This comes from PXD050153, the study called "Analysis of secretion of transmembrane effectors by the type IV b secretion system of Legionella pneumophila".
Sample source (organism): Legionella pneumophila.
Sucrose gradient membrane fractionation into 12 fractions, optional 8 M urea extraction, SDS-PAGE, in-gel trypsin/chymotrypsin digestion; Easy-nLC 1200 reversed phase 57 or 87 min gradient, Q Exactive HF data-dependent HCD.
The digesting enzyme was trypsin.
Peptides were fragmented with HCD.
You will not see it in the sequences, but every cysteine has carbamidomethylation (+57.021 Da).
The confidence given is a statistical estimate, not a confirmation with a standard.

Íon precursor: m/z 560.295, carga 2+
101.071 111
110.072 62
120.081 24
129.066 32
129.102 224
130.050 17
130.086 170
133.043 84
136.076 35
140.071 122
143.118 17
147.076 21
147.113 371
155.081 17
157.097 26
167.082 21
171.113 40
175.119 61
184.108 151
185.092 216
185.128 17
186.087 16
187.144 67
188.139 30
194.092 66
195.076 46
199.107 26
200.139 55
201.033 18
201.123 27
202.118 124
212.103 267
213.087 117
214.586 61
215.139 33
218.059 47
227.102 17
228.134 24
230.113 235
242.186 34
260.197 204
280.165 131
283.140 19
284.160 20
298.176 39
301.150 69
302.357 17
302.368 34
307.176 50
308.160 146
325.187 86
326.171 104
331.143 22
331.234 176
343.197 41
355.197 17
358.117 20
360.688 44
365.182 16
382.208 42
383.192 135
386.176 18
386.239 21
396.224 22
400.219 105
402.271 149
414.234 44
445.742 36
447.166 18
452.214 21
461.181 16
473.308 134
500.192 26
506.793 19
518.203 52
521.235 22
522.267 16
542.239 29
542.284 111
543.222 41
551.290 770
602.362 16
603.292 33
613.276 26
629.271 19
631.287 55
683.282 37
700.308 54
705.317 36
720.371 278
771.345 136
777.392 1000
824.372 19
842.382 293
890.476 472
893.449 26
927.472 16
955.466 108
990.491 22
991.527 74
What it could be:
#1 QTLGCSAAALK: 99%
Chemical formula: C46H82N14O16S | Theoretical neutral mass: 1118.5754 Da | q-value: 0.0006 | Precursor neutral mass: 1118.575 Da
Peak assignments:
a1	101.071
y1-H2O	129.102
y1-NH3	130.086
imm. C(cam)	133.043
int. LG-CO	143.118
y1	147.113
int. LG	171.113
int. AL	185.128
int. TL-CO	187.144
a2	202.118
b2-H2O	212.103
b2-NH3	213.087
int. TL	215.139
int. GC	218.059
b2	230.113
y2-H2O	242.186
y2	260.197
int. SAAA	301.150
b3-H2O	325.187
b3-NH3	326.171
int. LGC	331.143
y3	331.234
b3	343.197
y7++	360.688
b4-H2O	382.208
b4-NH3	383.192
b4	400.219
y4	402.271
y9++	445.742
y5	473.308
b5-H2O	542.239
b5-NH3	543.222
precursor-H2O++	551.290
b6-H2O	629.271
b7-H2O	700.308
y7	720.371
b8-H2O	771.345
y8	777.392
b9-H2O	842.382
y9	890.476
b10-H2O	955.466
y10	991.527